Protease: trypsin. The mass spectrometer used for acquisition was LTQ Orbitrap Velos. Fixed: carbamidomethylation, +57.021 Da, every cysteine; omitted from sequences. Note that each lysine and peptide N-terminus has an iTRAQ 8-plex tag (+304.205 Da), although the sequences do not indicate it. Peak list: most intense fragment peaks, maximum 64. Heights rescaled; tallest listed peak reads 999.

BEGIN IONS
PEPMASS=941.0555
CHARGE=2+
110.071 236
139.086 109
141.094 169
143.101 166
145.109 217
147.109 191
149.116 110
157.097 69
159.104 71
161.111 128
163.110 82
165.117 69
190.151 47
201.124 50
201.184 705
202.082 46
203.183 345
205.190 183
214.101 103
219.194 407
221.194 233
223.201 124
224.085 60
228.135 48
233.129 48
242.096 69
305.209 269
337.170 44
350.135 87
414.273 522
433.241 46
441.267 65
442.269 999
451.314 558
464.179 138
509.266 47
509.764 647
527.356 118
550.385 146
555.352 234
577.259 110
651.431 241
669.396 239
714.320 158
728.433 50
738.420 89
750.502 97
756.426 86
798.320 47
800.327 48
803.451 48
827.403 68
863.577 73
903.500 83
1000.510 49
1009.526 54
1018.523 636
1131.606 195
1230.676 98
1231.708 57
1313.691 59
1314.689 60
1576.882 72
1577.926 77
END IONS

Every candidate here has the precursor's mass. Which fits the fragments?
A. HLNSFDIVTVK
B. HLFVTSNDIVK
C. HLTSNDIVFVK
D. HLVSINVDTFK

Option A.

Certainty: confident
Peak annotations:
451.314	y(1)
550.385	y(2)
651.431	y(3)
750.502	y(4)
863.577	y(5)
442.269	b(1)
555.352	b(2)
669.396	b(3)
756.426	b(4)
903.500	b(5)
1018.523	b(6)
509.764	b(6)²⁺
1131.606	b(7)
1230.676	b(8)
738.420	b(4)-H2O
1000.510	b(6)-H2O
1314.689	b(9)-NH3
414.273	a(1)
527.356	a(2)
728.433	a(4)
201.124	int(VT)
202.082	int(NS)
228.135	int(LN)
350.135	int(SFD)
464.179	int(NSFD)
110.071	imm. H
305.209	whole tag